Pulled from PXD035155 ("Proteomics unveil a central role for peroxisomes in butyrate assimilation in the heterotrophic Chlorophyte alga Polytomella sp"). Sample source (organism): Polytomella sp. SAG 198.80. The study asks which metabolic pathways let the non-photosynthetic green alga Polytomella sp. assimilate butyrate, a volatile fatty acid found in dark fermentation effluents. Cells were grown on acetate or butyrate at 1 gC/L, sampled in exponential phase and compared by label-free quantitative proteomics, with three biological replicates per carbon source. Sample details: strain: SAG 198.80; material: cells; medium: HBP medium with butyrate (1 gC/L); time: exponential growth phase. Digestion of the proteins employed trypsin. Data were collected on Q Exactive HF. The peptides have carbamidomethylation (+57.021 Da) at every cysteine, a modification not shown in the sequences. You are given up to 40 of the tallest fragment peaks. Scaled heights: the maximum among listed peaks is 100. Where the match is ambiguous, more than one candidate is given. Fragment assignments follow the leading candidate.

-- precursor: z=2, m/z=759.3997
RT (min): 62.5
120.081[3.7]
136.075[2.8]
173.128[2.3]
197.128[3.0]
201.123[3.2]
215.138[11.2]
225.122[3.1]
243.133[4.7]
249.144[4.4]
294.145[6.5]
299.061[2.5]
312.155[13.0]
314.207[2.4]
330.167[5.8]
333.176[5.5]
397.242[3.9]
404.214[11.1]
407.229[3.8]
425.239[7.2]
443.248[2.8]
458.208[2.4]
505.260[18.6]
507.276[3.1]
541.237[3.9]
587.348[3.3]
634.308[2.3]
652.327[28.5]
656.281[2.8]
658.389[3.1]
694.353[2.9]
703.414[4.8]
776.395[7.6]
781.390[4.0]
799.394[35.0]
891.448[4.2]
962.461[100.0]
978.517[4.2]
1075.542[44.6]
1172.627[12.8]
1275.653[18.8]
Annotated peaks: 333.176 y3 +GEK, 404.214 y4 +A, 505.260 y5 +T, 652.327 y6 +F, 799.394 y7 +F, 962.461 y8 +Y, 1075.542 y9 +I, 1275.653 y11 +SL, 243.133 b2 +EL, 330.167 b3 +S, 443.248 b4 +L, 781.390 y7-18, 225.122 b2-18, 312.155 b3-18, 425.239 b4-18, 215.138 a2, 173.128 internal LS-28, 201.123 internal LS, 314.207 internal LSL, 458.208 internal YFF, 120.081 F immonium, 136.075 Y immonium
Matches:
  ELSLIYFFTAGEK [firm]
PTMs: none
Chemical formula: C73H108N14O21
Calculated monoisotopic mass: 1516.7813 Da
Bond coverage: 9 of 12
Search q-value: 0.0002
Protein: Obg-like ATPase homolog (PPAR00522_LOCUS8936, A0A7S0UYI7)
Protein positions: 306-318